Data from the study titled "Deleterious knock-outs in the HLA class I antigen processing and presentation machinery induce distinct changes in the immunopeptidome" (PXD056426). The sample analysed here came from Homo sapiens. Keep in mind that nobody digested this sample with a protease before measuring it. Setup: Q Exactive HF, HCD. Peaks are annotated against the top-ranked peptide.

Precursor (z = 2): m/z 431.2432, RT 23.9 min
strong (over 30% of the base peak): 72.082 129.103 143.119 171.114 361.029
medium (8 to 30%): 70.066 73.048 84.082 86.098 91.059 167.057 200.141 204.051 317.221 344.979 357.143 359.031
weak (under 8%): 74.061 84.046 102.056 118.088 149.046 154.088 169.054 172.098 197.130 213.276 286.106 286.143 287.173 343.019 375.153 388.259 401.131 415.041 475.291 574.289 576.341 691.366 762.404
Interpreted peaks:
72.082 → imm. V
74.061 → imm. T
84.082 → imm. K-NH3
118.088 → y1
143.119 → a2
171.114 → b2
200.141 → internal AK
286.143 → b3
287.173 → internal SAK
317.221 → y3
375.153 → internal ADTS
388.259 → y4
475.291 → y5
576.341 → y6
691.366 → y7
762.404 → y8
Putative IDs:
  VADTSAKAV - 0.99
PTMs: none
Monoisotopic mass: 860.4603 Da
Share of listed intensity explained: 49%
Bonds covered: 7 of 8
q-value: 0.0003
Protein: HAUS augmin-like complex subunit 7 (HAUS7, Q99871)
Neutral mass: 860.472 Da